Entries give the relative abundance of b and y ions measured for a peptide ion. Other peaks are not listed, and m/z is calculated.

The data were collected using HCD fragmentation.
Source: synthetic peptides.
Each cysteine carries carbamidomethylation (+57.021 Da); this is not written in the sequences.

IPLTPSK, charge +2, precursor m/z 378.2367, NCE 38
147.113 [91%] "y1+"
211.144 [82%] "b2+"
234.145 [1%] "y2+"
324.228 [22%] "b3+"
432.245 [100%] "y4+"
545.329 [31%] "y5+"

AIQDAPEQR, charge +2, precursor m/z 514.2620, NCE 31
175.119 [14%] "y1+"
185.128 [40%] "b2+"
265.140 [48%] "y4++"
300.659 [7%] "y5++"
303.178 [22%] "y2+"
313.187 [11%] "b3+"
422.201 [23%] "y7++"
428.214 [12%] "b4+"
432.220 [8%] "y3+"
478.743 [6%] "y8++"
499.251 [5%] "b5+"
529.273 [100%] "y4+"
600.310 [74%] "y5+"
715.337 [99%] "y6+"
843.396 [96%] "y7+"

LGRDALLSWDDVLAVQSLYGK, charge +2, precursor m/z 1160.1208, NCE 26
147.113 [7%] "y1+"
204.134 [40%] "y2+"
367.198 [100%] "y3+"
442.241 [37%] "b4+"
480.282 [32%] "y4+"
513.278 [7%] "b5+"
567.314 [69%] "y5+"
626.362 [24%] "b6+"
695.372 [74%] "y6+"
739.446 [60%] "b7+"
794.441 [47%] "y7+"
812.938 [11%] "b15++"
865.478 [66%] "y8+"
876.968 [6%] "b16++"
920.484 [21%] "b17++"
978.562 [31%] "y9+"
1012.557 [13%] "b9+"
1058.557 [13%] "b19++"
1077.630 [62%] "y10+"
1127.584 [75%] "b10+"
1192.657 [55%] "y11+"
1242.611 [63%] "b11+"
1307.684 [8%] "y12+"
1341.680 [13%] "b12+"
1454.764 [34%] "b13+"
1525.801 [14%] "b14+"
1580.796 [10%] "y14+"
1624.869 [32%] "b15+"